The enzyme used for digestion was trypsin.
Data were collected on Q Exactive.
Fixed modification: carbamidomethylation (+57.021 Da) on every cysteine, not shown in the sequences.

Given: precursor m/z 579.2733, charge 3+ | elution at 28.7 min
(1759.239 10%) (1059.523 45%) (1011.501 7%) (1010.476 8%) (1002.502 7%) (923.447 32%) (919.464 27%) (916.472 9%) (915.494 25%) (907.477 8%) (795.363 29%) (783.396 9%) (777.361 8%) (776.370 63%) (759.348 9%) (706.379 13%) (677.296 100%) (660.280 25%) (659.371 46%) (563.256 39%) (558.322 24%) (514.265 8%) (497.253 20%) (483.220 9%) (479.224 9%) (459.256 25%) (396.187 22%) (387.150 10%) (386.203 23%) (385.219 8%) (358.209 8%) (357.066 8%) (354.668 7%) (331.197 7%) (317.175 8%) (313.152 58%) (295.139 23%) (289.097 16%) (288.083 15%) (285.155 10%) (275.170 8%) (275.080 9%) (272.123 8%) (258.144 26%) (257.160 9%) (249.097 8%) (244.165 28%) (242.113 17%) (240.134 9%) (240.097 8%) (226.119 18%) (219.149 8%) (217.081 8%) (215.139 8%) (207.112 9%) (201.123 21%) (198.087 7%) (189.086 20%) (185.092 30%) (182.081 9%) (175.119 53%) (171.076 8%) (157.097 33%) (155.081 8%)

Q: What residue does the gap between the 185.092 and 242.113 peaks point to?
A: Gap of 57.021 observed, consistent with residue mass 57.021 for glycine (G).

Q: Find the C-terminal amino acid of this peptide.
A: K, that is, lysine.

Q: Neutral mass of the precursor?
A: 1734.798 Da, the result of (m/z minus 1.00728) times 3.

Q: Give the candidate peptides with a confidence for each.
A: SPGAPSQTSFVNCQQK, 99%

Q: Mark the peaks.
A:
- y5, 677.296
- y6, 776.370
- b4, 313.152
- b11, 1059.523
- y4, 563.256
- a2, 157.097
- y7, 923.447
- b2, 185.092
- b9-H2O, 795.363
- y2-NH3, 258.144
- y5-NH3, 660.280
- y3-NH3, 386.203
- b4-H2O, 295.139
- int(TS), 189.086
- int(PGA), 226.119
- b3, 242.113
- int(CQ), 289.097
- a4, 285.155
- y2-H2O, 257.160
- y6-NH3, 759.348
- b6-H2O, 479.224
- int(NC), 275.080
- y8, 1010.476
- int(PG), 155.081
- int(TS-H2O), 171.076
- y3-H2O, 385.219
- y2, 275.170